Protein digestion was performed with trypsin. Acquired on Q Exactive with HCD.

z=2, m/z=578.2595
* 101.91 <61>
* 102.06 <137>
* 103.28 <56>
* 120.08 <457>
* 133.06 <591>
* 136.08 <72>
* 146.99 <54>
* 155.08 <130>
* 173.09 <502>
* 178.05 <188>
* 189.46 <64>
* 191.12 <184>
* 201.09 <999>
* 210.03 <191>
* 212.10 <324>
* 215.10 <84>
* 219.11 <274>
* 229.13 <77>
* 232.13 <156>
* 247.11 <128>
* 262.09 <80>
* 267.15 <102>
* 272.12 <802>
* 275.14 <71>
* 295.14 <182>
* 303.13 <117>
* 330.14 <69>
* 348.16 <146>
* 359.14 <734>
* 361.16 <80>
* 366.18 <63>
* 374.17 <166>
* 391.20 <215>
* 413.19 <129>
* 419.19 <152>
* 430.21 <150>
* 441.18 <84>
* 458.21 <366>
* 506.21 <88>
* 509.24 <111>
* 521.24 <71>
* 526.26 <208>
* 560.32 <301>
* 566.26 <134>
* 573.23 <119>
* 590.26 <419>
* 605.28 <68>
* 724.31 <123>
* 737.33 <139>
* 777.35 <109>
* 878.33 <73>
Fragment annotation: 201.09: b2, 272.12: b3, 359.14: PNM(ox) internal, 133.06: y1, 173.09: a2, 120.08: imm(F), 590.26: y5, 212.10: PN internal, 219.11: AF internal, 391.20: a4, 526.26: y5-CH4SO, 191.12: AF-CO internal, 295.14: FF internal, 232.13: y2, 419.19: b4, 348.16: EAF internal, 737.33: y6, 102.06: imm(E), 566.26: b5, 247.11: M(ox)V internal, 573.23: y5-NH3, 777.35: b7, 267.15: FF-CO internal, 506.21: FPNM(ox) internal, 215.10: y2-NH3, 361.16: y3-H2O, 262.09: NM(ox) internal, 330.14: EAF-H2O internal, 366.18: AFF internal
Peptide matches:
- AEAFFPNM(ox)VN [almost certain, 99%]
PTMs: oxidation on M8 | Calculated mass: 1154.5066 Da | Matched intensity: 74% | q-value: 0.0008 | Taxon: Homo sapiens | Termini: one end was not made by the enzyme | Order not fixed by the main ion series: A1-E2, P6-N7